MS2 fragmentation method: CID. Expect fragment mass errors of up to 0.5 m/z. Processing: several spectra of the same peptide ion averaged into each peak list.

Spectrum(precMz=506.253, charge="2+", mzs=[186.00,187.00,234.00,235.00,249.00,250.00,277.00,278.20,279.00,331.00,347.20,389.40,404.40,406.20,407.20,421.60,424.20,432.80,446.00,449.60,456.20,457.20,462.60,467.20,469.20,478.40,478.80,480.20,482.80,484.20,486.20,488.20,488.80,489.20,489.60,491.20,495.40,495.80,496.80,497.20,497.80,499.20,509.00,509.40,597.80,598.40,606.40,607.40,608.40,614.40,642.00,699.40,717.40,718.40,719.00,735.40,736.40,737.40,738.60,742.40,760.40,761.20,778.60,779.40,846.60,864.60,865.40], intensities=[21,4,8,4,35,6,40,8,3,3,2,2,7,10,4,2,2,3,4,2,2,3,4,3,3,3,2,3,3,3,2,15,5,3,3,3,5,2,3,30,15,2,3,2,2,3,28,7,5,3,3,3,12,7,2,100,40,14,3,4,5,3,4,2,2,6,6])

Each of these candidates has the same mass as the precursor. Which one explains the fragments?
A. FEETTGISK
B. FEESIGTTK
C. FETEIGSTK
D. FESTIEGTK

The answer is A.

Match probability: 99%
What each peak is: 249.00 = a_2; 277.00 = b_2; 347.20 = y_3; 404.40 = y_4; 406.20 = b_3; 488.20 = y_5-NH3; 497.20 = parent-H2O^2+; 606.40 = y_6; 607.40 = y_6 13C; 717.40 = y_7-H2O; 735.40 = y_7; 736.40 = y_7 13C; 760.40 = b_7-H2O; 864.60 = y_8